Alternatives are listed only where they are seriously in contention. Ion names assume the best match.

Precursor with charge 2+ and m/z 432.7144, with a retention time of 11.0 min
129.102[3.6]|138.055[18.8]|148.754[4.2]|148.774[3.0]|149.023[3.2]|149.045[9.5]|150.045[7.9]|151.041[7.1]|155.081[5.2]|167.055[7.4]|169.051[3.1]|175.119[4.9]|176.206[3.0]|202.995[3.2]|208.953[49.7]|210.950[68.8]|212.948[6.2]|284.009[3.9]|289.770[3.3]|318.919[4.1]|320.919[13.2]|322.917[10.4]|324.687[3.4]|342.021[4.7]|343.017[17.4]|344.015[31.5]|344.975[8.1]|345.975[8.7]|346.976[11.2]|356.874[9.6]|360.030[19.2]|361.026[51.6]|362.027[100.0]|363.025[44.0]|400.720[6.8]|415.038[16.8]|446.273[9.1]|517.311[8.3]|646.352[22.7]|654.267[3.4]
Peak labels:
  175.119 y1 +R
  446.273 y4 +AVT
  517.311 y5 +A
  646.352 y6 +E
  155.081 b2-CH4SO
  400.720 precursor-CH4SO 2+
Matches: {"AM[Oxidation]EAAVTR": "90%"}
Molecular formula: C34H61N11O13S; Calculated mass: 863.4171 Da; Cleavages seen: 4 of 7; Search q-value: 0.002; Measured neutral mass: 863.414 Da; Order not shown by the fragments: A1-M2, A5-T7

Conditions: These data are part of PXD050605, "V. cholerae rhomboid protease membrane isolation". Species: Vibrio cholerae O1 biovar El Tor str. N16961. Sample conditions: strain: N16961; material: membrane fraction; fraction: gel band 10. Enzyme: trypsin. The instrument was Orbitrap Fusion Lumos.